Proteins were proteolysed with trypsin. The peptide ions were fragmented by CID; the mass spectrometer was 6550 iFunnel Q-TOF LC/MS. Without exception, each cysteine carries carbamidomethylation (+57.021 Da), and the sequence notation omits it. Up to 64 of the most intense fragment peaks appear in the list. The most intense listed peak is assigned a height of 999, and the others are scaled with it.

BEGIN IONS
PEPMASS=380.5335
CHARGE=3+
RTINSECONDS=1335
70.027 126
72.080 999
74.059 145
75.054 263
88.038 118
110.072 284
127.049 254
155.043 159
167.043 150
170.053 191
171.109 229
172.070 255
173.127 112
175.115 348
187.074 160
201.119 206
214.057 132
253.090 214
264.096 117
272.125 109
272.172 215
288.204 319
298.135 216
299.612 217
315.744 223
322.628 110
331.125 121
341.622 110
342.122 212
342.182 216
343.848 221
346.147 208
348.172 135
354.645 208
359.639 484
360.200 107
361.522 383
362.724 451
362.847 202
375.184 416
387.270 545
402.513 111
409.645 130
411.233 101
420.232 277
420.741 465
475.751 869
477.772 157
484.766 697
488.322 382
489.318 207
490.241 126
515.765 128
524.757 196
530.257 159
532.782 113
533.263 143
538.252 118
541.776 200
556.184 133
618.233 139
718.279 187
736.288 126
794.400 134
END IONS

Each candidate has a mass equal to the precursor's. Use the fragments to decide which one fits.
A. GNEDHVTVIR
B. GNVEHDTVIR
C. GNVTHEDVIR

A, namely GNEDHVTVIR.

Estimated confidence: 0.99
Matched peaks: 72.08 (V immonium) | 74.06 (T immonium) | 88.04 (D immonium) | 110.07 (H immonium) | 155.04 (b2-17) | 172.07 (b2) | 175.12 (y1) | 288.20 (y2) | 361.52 (y9^3+) | 362.72 (y6^2+) | 387.27 (y3) | 411.23 (y7-18^2+) | 420.23 (y7^2+) | 475.75 (y8-18^2+) | 484.77 (y8^2+) | 488.32 (y4) | 532.78 (y9-18^2+) | 533.26 (y9-17^2+) | 541.78 (y9^2+) | 736.29 (b7-17)